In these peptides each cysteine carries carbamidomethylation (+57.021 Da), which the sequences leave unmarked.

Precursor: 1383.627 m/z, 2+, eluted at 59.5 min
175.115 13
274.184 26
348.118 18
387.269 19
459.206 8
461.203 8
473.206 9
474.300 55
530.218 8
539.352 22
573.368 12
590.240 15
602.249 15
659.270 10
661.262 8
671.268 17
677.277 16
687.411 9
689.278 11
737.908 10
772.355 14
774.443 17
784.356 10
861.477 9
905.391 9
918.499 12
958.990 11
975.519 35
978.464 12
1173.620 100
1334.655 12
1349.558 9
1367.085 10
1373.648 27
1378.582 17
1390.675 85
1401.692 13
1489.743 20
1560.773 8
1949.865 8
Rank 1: not identified
Precursor neutral mass: 2765.239 Da

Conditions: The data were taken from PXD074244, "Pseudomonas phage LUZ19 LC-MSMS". The material is from Pseudomonas phage LUZ19. Proteomic characterisation of purified virions of the lytic Pseudomonas aeruginosa phage LUZ19, done alongside cryo-electron microscopy of the virion structure and cryo-electron tomography of its attachment to host cells. A single sample was analysed to identify the virion proteins. Enzyme used for proteolysis: trypsin. What were the spectra measured on? impact II.